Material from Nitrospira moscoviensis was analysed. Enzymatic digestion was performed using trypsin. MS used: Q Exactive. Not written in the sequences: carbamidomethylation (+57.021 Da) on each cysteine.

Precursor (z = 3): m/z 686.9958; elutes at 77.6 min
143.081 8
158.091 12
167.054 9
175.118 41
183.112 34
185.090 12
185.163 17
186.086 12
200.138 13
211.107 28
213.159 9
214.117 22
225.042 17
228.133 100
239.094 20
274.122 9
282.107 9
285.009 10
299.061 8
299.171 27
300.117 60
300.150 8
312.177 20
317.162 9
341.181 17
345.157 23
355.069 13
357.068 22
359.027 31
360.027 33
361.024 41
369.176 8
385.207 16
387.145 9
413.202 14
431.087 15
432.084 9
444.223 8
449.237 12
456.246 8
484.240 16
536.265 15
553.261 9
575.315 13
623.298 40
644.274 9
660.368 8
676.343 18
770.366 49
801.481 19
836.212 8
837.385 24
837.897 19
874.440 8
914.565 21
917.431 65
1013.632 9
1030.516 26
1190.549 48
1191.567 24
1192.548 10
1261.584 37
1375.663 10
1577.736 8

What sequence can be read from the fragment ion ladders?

Precursor: m/z 686.9958; charge: 3+; neutral mass: 2057.966 Da.

y ladder, read from the C-terminal end, beginning with water plus a proton (19.018):
y1 175.118: +156.100 = R
y2 312.177: +137.059 = H
y3 449.237: +137.060 = H
y4 536.265: +87.028 = S
y5 623.298: +87.033 = S
y6 770.366: +147.068 = F
y7 917.431: +147.065 = F
y8 1030.516: +113.085 = L/I
y9 1190.549: +160.033 = C(+57.02)
y10 1261.584: +71.035 = A
Intact peptide (MH+) less the final y ion: 797.39 = an open gap

Reading the b ions from the N-terminus, with a proton (1.007) as the start:
b2 228.133: +227.126 = perhaps A + R, or L/I + N, or Q + V (order unknown)
b3 299.171: +71.038 = A

Given the precursor mass, the b ion at 299.171 and the y ion at 1261.584 break bonds that are 499.23 apart: an open gap

From these steps alone: (227.126 Da)A(499.23 Da)ACLFFSSHHR. Leu and Ile weigh the same, so both are written L.

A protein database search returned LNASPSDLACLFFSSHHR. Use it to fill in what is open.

Gap 227.126 -> LN (227.127)
Gap 499.23 -> SPSDL (499.228)
The peptide's calculated mass is 2057.974 Da.

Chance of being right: 99%
Assignments: 175.118 y1+; 312.177 y2+; 449.237 y3+; 536.265 y4+; 623.298 y5+; 770.366 y6+; 917.431 y7+; 1030.516 y8+; 1190.549 y9+; 1261.584 y10+; 837.385 y14++; 228.133 b2+; 299.171 b3+; 158.091 y1-NH3+; 211.107 b2-NH3+; 369.176 b4-NH3+; 553.261 b6-NH3+; 200.138 a2+; 185.090 SP internal; 186.086 NA internal; 274.122 CL internal; 282.107 PSD-H2O internal; 300.117 PSD internal; 345.157 LAC internal; 413.202 PSDL internal; 484.240 PSDLA internal